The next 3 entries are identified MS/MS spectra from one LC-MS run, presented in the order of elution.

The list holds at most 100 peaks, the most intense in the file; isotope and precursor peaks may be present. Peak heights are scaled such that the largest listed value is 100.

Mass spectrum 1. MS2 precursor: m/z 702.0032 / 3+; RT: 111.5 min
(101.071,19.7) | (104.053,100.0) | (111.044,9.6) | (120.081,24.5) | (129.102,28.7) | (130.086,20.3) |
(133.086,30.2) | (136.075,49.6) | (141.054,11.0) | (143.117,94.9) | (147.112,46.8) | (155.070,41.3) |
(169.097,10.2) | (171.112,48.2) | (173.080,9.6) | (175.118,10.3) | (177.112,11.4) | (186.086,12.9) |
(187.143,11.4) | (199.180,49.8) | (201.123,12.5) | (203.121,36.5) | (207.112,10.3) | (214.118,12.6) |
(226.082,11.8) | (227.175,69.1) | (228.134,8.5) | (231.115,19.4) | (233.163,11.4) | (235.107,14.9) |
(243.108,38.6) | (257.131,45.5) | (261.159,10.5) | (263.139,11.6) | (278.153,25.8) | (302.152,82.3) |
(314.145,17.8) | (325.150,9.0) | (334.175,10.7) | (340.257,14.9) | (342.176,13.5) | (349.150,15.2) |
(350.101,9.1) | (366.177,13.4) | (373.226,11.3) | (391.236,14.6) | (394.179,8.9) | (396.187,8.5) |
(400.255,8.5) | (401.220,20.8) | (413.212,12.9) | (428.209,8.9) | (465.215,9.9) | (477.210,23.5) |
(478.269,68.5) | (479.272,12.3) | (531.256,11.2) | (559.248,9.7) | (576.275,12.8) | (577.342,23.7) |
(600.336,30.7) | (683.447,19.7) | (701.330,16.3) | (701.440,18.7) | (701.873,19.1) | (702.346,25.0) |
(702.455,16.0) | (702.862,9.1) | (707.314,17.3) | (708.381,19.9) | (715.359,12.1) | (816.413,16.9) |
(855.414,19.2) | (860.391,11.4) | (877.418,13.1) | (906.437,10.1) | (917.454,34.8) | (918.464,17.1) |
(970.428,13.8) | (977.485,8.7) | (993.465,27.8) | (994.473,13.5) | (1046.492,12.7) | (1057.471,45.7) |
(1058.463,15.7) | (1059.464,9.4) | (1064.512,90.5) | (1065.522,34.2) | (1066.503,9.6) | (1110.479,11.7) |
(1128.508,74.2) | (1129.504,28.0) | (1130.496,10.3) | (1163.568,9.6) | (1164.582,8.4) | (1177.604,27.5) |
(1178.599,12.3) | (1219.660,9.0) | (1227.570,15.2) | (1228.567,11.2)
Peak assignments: 147.112 is y1 | 278.153 is y2 | 391.236 is y3 | 478.269 is y4 | 577.342 is y5 | 708.381 is y6 | 855.414 is y7 | 428.209 is y7++ | 970.428 is y8 | 1057.471 is y9 | 1128.508 is y10 | 1227.570 is y11 | 171.112 is b2 | 302.152 is b3 | 401.220 is b4 | 877.418 is b8 | 129.102 is y1-H2O | 130.086 is y1-NH3 | 373.226 is y3-H2O | 906.437 is y8-CH4SO | 477.210 is y8-NH3++ | 1064.512 is y10-CH4SO | 860.391 is b8-NH3 | 143.117 is a2 | 186.086 is int AN | 201.123 is int SL | 203.121 is int MV-CO | 207.112 is int YA-CO | 228.134 is int QV | 231.115 is int MV | 235.107 is int YA | 243.108 is int NQ | 263.139 is int VY | 314.145 is int ANQ | 334.175 is int VYA | 342.176 is int NQV | 349.150 is int YAN | 350.101 is int SDM[Oxidation] | 394.179 is int MVY | 413.212 is int ANQV | 465.215 is int MVYA | 101.071 is Q immonium | 104.053 is M immonium | 136.075 is Y immonium | 479.272 is y4 13C | 1065.522 is y10-CH4SO 13C | 1129.504 is y10 13C | 1228.567 is y11 13C
Match: GLMVYANQVASDM[Oxidation]MVSLMK
Probability: 0.90
Lower-ranked matches: GLMVYANQVASDMM[Oxidation]VSLMK (0.10)
The doubt is over which residue is modified.
Matched intensity: 60% | Organism: Homo sapiens

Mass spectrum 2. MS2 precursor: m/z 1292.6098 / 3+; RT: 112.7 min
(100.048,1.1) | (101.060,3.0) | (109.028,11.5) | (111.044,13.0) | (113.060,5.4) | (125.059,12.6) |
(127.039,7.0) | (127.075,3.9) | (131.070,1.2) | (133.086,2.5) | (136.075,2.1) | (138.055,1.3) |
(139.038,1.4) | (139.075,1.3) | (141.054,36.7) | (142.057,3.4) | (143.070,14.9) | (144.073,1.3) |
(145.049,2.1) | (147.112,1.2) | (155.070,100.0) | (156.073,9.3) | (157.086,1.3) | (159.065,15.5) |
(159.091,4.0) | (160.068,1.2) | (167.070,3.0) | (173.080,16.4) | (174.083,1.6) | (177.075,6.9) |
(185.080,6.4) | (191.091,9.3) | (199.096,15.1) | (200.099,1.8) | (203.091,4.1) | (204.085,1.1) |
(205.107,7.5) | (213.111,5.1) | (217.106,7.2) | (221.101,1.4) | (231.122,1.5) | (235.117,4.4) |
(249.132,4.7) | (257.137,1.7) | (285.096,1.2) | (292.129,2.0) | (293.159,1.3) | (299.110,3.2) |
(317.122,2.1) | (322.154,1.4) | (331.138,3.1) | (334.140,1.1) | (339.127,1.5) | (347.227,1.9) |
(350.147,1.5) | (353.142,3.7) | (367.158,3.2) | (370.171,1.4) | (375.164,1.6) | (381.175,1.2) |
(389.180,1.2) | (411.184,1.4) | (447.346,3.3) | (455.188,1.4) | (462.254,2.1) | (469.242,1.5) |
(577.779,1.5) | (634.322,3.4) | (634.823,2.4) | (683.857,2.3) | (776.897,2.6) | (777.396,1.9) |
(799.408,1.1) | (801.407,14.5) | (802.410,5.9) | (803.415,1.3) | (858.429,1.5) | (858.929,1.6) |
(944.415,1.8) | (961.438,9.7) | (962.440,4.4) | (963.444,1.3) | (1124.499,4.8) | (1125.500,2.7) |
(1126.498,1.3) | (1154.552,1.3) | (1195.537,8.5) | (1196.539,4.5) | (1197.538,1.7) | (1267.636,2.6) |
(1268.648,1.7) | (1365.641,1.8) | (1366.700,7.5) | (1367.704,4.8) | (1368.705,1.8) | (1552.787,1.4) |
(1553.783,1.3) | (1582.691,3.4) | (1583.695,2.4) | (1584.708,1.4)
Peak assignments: 147.112 is y1 | 347.227 is y3 | 462.254 is y4 | 801.407 is y7 | 961.438 is y8 | 1124.499 is y9 | 1195.537 is y10 | 1365.641 is y12 | 1582.691 is y14 | 370.171 is b4 | 469.242 is b5 | 1154.552 is b11 | 577.779 is b11++ | 1267.636 is b12 | 634.322 is b12++ | 1366.700 is b13 | 683.857 is b13++ | 1552.787 is b14 | 776.897 is b14++ | 858.429 is b15++ | 944.415 is y8-NH3 | 353.142 is b4-NH3 | 136.075 is Y immonium | 159.091 is W immonium | 634.823 is b12++ 13C | 777.396 is b14++ 13C | 802.410 is y7 13C | 803.415 is y7 13C2 | 858.929 is b15++ 13C | 962.440 is y8 13C | 963.444 is y8 13C2 | 1125.500 is y9 13C | 1126.498 is y9 13C2 | 1196.539 is y10 13C | 1197.538 is y10 13C2 | 1268.648 is b12 13C | 1367.704 is b13 13C | 1368.705 is b13 13C2 | 1553.783 is b14 13C | 1583.695 is y14 13C | 1584.708 is y14 13C2
Match: SPNAVVGHYTQLVWYSTYQVGC[Carbamidomethyl]GIAYC[Carbamidomethyl]PNQDSLK
Probability: 0.99
Matched intensity: 25% | Organism: Homo sapiens

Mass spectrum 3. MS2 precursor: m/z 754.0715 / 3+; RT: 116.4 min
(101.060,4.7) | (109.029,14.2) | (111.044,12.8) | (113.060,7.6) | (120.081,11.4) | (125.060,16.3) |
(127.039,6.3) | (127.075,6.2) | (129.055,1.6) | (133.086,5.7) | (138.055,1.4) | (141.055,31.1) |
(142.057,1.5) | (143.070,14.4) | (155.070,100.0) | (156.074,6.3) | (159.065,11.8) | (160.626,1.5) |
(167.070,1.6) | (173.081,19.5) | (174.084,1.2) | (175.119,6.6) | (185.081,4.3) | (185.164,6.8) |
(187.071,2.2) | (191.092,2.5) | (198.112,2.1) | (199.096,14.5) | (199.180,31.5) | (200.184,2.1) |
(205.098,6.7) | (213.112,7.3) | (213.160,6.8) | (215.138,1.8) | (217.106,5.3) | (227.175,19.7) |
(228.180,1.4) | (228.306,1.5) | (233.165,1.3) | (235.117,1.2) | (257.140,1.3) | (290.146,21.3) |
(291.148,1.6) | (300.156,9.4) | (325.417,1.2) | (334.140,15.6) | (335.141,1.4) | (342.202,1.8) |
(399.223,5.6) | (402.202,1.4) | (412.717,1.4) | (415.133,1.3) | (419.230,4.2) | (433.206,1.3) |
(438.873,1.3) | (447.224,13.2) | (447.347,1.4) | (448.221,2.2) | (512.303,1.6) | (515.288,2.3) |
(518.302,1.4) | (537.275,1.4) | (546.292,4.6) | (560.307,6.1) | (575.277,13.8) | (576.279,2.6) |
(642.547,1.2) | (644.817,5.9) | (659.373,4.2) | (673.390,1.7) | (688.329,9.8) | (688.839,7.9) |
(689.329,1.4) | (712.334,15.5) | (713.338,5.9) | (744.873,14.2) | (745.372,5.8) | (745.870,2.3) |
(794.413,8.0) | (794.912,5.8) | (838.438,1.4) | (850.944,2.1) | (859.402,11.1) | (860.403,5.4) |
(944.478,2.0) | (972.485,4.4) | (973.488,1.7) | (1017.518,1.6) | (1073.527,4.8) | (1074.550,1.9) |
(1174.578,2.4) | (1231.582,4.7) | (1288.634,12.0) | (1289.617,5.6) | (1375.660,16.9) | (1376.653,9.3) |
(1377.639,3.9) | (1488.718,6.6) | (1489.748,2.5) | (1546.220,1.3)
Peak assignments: 175.119 is y1 | 290.146 is y2 | 575.277 is y5 | 712.334 is y6 | 859.402 is y7 | 972.485 is y8 | 1073.527 is y9 | 537.275 is y9++ | 1174.578 is y10 | 1231.582 is y11 | 1288.634 is y12 | 644.817 is y12++ | 1375.660 is y13 | 688.329 is y13++ | 1488.718 is y14 | 744.873 is y14++ | 794.413 is y15++ | 850.944 is y16++ | 1017.518 is y19++ | 227.175 is b2 | 560.307 is b5 | 673.390 is b6 | 199.180 is a2 | 300.156 is int GEI | 334.140 is int FGE | 342.202 is int EIV | 399.223 is int GEIV | 447.224 is int LFGE | 120.081 is F immonium | 200.184 is a2 13C | 228.180 is b2 13C | 291.148 is y2 13C | 335.141 is int FGE 13C | 576.279 is y5 13C | 713.338 is y6 13C | 745.372 is y14++ 13C | 745.870 is y14++ 13C2 | 794.912 is y15++ 13C | 860.403 is y7 13C | 973.488 is y8 13C | 1376.653 is y13 13C
Match: ILFGEIVLSGGTTLFHGLDDR
Probability: 0.99
Matched intensity: 45% | Organism: Homo sapiens

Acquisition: Derived from Homo sapiens. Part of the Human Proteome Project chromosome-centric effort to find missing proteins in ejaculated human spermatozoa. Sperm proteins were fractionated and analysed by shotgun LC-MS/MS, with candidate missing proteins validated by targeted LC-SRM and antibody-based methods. Recorded for this sample: material: ejaculated spermatozoa. The enzyme used for digestion was trypsin. Ions fragmented via HCD.